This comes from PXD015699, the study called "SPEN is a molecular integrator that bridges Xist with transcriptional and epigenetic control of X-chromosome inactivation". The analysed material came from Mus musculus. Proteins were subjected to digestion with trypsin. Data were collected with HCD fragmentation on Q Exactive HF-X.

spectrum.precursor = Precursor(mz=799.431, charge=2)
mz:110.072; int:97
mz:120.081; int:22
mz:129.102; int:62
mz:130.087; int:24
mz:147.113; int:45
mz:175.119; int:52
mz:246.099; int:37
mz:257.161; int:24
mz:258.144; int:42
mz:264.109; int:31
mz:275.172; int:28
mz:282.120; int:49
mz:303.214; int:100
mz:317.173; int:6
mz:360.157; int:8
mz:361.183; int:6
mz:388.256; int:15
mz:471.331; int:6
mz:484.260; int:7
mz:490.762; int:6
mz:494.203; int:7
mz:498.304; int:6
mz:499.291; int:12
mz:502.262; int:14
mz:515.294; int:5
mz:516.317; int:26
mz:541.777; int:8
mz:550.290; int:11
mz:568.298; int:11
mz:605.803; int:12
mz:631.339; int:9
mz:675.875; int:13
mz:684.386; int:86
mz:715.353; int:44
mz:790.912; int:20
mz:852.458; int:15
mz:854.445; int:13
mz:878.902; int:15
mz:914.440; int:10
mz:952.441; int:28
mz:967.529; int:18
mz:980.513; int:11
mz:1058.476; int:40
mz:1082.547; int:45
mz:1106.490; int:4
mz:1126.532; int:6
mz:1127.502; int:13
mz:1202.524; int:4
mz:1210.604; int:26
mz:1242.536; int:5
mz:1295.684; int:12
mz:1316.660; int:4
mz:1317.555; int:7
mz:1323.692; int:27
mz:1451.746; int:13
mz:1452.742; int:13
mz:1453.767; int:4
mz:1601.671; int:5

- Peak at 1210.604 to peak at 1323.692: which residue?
  The observed gap, 113.088, agrees with the residue mass of leucine or isoleucine (L/I), 113.084.

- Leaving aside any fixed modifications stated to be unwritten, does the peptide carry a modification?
  None to report.

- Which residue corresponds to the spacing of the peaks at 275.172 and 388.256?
  Peak-to-peak difference 113.084; matches leucine or isoleucine (L/I), residue mass 113.084.

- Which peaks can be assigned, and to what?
  147.113: y1 +K
275.172: y2 +Q
388.256: y3 +L
516.317: y4 +Q
631.339: y5 +D
684.386: y11^2+
484.260: b4
854.445: b7 +EQL
967.529: b8 +L
1082.547: b9 +D
541.777: b9^2+
1210.604: b10 +Q
605.803: b10^2+
1323.692: b11 +L
1451.746: b12 +Q
129.102: y1-H2O
130.087: y1-NH3
257.161: y2-H2O
258.144: y2-NH3
498.304: y4-H2O
499.291: y4-NH3
675.875: y11-NH3^2+
790.912: prec-NH3^2+
1452.742: b12 13C

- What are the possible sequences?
  TEPREQLLDQLQK
ID confidence: very high, 99%

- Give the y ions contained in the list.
  y1, y2, y3, y4, y5 and y11.